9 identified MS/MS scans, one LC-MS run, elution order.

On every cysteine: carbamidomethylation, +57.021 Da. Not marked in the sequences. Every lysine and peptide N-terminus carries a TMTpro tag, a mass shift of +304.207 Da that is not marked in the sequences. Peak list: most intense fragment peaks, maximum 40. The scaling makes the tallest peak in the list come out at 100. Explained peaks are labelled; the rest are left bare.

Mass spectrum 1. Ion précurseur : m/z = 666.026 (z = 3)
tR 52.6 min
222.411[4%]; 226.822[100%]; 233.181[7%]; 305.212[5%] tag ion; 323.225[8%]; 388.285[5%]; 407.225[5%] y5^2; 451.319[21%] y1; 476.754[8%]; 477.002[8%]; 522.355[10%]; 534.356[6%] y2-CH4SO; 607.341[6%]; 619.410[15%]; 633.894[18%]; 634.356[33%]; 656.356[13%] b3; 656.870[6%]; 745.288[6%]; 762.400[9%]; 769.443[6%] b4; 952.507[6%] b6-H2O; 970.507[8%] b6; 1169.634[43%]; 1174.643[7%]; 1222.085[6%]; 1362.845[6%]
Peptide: TSYINSVNAGSM(+15.99)K, 0.90
Modified residues: oxidation on M12
Cleavages seen: 5 of 12
Source protein: Uncharacterized protein (Bd0462, Q6MQK4)
Measured neutral mass: 1995.056 Da
Stretches of unproven order: T1-Y3, N5-S6, V7-N8, A9-M12

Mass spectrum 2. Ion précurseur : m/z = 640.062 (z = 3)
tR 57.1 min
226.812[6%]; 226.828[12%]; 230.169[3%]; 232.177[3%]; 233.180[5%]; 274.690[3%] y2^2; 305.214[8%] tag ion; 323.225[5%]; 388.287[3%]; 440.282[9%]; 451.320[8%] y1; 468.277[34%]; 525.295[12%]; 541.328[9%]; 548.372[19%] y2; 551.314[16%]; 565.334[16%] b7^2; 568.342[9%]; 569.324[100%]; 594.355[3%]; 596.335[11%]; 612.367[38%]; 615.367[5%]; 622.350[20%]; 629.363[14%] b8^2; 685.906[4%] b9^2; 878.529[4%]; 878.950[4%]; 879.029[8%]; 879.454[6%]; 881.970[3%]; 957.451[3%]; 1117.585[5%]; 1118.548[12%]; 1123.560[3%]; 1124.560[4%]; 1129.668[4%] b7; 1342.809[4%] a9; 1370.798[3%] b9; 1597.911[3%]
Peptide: RAQLIQDQLPK, 0.90
Modified residues: only the fixed ones
Cleavages seen: 4 of 10
Source protein: Methyltransferase (Bd0643, Q6MQ42)
Measured neutral mass: 1917.164 Da
Stretches of unproven order: R1-D7

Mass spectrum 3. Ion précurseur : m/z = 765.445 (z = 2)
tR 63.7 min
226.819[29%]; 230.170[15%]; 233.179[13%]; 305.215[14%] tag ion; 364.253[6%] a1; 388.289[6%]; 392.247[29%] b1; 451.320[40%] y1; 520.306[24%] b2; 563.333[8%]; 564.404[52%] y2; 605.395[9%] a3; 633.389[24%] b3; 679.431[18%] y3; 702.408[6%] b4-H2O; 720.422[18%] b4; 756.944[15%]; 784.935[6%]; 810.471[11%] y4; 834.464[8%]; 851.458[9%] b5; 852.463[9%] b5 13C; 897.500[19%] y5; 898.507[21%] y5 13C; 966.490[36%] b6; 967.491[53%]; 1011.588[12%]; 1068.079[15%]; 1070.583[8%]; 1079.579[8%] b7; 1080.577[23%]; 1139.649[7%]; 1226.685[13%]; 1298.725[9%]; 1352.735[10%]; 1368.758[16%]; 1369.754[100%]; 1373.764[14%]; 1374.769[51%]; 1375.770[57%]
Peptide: SQLSMDLK, 0.99
Modified residues: only the fixed ones
Cleavages seen: 7 of 7
Source protein: Glutathione S-transferase family protein (gst, Q6MIC7)
Measured neutral mass: 1528.875 Da
Stretches of unproven order: none

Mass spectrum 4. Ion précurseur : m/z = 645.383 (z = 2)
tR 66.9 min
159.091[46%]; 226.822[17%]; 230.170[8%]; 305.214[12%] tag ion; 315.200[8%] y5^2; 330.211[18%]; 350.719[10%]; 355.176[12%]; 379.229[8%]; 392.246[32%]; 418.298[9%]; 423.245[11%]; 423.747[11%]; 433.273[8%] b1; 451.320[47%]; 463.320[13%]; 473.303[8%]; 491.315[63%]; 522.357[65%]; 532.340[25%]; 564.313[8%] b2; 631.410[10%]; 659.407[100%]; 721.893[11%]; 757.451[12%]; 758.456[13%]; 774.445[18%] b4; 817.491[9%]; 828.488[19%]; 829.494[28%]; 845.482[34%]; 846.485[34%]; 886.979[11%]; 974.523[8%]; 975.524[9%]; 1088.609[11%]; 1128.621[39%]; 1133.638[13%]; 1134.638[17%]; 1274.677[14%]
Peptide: QMPLVLER, 0.90
Modified residues: only the fixed ones
Cleavages seen: 4 of 7
Source protein: DNA gyrase subunit B (gyrB, Q6MRR8)
Measured neutral mass: 1288.751 Da
Stretches of unproven order: V5-R8

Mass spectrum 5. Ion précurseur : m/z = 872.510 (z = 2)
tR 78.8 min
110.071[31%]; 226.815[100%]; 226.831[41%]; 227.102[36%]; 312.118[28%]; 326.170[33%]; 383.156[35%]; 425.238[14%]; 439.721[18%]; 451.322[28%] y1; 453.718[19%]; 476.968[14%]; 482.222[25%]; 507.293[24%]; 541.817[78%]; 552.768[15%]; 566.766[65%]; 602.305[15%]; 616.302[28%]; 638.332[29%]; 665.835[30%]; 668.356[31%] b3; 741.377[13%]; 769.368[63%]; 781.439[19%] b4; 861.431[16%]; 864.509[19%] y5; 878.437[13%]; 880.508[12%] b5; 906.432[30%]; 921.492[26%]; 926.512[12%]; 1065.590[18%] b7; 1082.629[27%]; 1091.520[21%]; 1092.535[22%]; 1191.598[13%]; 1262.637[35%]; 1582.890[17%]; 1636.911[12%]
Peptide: SFEIVANLDK, 0.90
Modified residues: only the fixed ones
Cleavages seen: 5 of 9
Source protein: Uncharacterized protein (Bd1960, Q6MLP7)
Measured neutral mass: 1743.005 Da
Stretches of unproven order: S1-E3, A6-N7, L8-D9
Likely interfering peptide: AMMMHPEVVLYDEPTAGLDPYNTKR, 4+, precursor 872.45. Ions: 507.293 -> b2, 638.332 -> b3, 769.368 -> b4, 906.432 -> b5, 1082.629 -> y6

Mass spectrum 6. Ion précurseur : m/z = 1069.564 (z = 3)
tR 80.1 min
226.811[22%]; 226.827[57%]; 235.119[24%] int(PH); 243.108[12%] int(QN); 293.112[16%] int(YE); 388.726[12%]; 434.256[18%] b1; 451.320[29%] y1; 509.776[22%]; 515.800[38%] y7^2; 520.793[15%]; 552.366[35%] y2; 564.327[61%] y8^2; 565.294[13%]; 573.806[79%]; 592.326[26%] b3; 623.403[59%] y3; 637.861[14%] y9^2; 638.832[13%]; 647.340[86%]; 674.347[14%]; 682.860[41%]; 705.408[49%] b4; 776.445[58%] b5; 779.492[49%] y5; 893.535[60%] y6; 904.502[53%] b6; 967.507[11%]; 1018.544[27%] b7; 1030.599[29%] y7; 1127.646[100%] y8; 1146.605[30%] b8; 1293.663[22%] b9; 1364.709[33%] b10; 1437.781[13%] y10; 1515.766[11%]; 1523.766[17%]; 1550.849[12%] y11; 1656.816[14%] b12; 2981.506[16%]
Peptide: EGTLAQNQFAYELYFPHNGVATK, 0.99
Modified residues: only the fixed ones
Cleavages seen: 19 of 22
Source protein: Lipoprotein (Bd3380, Q6MI02)
Measured neutral mass: 3205.670 Da
Stretches of unproven order: G2-T3, Y11-E12, G19-V20

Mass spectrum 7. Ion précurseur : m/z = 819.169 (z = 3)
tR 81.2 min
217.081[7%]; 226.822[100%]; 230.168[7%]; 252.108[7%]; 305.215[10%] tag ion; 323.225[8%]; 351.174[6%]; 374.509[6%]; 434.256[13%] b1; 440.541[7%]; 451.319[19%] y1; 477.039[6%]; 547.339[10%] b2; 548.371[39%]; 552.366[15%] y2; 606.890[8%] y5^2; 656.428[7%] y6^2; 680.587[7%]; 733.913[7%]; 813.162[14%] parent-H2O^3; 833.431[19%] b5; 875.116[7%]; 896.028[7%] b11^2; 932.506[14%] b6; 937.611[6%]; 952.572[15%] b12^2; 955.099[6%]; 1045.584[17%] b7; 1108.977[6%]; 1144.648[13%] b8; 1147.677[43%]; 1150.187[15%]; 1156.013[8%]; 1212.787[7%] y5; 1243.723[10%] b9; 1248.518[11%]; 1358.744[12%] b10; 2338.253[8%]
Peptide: ELGNDVLVVDKLTK, 0.99
Modified residues: only the fixed ones
Cleavages seen: 11 of 13
Source protein: Probable ATP-binding protein YbiT (Bd3637, Q6MHB3)
Measured neutral mass: 2454.485 Da
Stretches of unproven order: G3-D5

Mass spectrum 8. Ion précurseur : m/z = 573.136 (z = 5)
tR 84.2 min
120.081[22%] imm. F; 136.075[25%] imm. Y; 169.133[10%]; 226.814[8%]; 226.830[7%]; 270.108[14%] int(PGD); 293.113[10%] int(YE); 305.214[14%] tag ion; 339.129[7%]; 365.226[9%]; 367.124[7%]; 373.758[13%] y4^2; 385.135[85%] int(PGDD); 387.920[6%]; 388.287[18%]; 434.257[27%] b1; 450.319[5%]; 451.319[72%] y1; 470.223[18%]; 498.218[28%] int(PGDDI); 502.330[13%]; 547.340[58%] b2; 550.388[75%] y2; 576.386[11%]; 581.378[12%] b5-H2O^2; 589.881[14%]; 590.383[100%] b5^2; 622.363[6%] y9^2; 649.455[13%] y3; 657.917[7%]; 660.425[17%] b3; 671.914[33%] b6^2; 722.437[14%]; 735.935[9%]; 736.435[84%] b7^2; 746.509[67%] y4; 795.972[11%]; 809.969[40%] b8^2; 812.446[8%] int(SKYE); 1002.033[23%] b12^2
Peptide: ELLSKYEFPGDDIPVVK, 0.99
Modified residues: only the fixed ones
Cleavages seen: 12 of 16
Source protein: Elongation factor Tu (tuf, Q6MJ00)
Measured neutral mass: 2860.644 Da
Stretches of unproven order: S4-K5, P9-D12

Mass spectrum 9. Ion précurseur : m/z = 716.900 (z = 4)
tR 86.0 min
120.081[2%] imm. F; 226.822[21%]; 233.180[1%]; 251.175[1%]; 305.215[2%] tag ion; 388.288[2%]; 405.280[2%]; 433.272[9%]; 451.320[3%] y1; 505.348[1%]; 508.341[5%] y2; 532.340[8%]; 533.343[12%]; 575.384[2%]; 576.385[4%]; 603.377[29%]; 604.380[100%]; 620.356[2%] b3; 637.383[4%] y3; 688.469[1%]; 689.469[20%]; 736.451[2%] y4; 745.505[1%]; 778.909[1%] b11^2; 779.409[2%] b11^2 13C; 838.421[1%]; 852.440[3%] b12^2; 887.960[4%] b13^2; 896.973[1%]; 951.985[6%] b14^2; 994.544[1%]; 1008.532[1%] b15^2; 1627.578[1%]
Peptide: SEVPEFLHQGQFAQLLVEGK, 0.90
Modified residues: only the fixed ones
Cleavages seen: 10 of 19
Source protein: Phenylalanine--tRNA ligase beta subunit (pheT, Q6MMJ1)
Measured neutral mass: 2863.571 Da
Stretches of unproven order: S1-V3, P4-Q11

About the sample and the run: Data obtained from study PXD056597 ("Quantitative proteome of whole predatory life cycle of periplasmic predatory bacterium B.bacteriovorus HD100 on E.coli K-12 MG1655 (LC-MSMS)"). The sample derives from Bdellovibrio bacteriovorus HD100. Conditions of this sample: strain: HD100 and K-12 MG1655; material: cell pellet; genotype: wild type; medium: Ca/HEPES buffer. Peptides were produced with trypsin as the protease. Instrument of acquisition: Orbitrap Fusion Lumos.